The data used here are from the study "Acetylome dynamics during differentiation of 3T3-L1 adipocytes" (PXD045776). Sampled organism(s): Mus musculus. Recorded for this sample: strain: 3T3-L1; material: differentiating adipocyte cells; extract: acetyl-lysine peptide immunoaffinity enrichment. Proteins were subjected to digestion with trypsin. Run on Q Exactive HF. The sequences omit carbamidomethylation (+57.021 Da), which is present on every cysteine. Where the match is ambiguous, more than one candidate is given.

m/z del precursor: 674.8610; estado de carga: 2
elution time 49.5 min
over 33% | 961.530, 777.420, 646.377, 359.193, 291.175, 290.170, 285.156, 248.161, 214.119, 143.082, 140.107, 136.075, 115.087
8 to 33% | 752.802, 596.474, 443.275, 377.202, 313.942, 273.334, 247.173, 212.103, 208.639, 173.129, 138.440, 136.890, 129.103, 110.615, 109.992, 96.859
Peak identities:
y7 777.42
y6 646.38
a2 115.09
y2 248.16
y3-H2O 359.19
y8 961.53
b2 143.08
y3 377.20
y1-H2O 129.10
b3-H2O 212.10
Putative peptide: AASSAK[Propionyl]MGLVETK
Conf.: 90%
Monoisotopic mass: 1347.7068 Da
Mass error: +0.5 ppm
Matched intensity: 47%
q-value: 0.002
Protein: Methylglutaconyl-CoA hydratase, mitochondrial (Auh, Q9JLZ3)
Position in protein: 174-186
Protein's organism: Mus musculus
Termini: one end was not made by the enzyme